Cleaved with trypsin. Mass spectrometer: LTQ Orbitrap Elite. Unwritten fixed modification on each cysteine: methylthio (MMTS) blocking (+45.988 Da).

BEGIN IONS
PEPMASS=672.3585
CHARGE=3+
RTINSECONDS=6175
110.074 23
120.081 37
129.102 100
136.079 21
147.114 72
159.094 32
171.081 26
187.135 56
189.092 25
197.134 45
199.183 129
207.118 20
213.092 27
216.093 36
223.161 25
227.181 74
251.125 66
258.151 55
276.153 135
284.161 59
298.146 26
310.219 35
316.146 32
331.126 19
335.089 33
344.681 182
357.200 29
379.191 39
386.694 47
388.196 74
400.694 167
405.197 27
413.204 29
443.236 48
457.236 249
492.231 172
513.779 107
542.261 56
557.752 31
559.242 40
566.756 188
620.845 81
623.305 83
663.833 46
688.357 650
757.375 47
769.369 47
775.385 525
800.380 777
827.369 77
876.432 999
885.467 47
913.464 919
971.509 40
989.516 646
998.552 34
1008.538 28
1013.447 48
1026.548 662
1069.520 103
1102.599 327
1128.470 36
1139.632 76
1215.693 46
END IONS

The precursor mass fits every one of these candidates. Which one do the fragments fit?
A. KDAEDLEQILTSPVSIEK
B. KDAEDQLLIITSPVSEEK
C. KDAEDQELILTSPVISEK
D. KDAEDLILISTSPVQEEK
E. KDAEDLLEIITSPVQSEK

Best fit: B

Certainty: 0.99
Assigned peaks: 129.102: y1-18, 147.114: y1, 276.153: y2, 284.161: int(SPV), 344.681: y6^2+, 379.191: y7-18^2+, 388.196: y7^2+, 400.694: b7^2+, 405.197: y3, 413.204: int(PVSE), 457.236: b8^2+, 492.231: y4, 513.779: b9^2+, 559.242: b5, 620.845: b11^2+, 688.357: y6, 757.375: y7-18, 775.385: y7, 800.380: b7, 876.432: y8, 885.467: a8, 913.464: b8, 971.509: y9-18, 989.516: y9, 998.552: a9, 1008.538: b9-18, 1026.548: b9, 1102.599: y10, 1139.632: b10, 1215.693: y11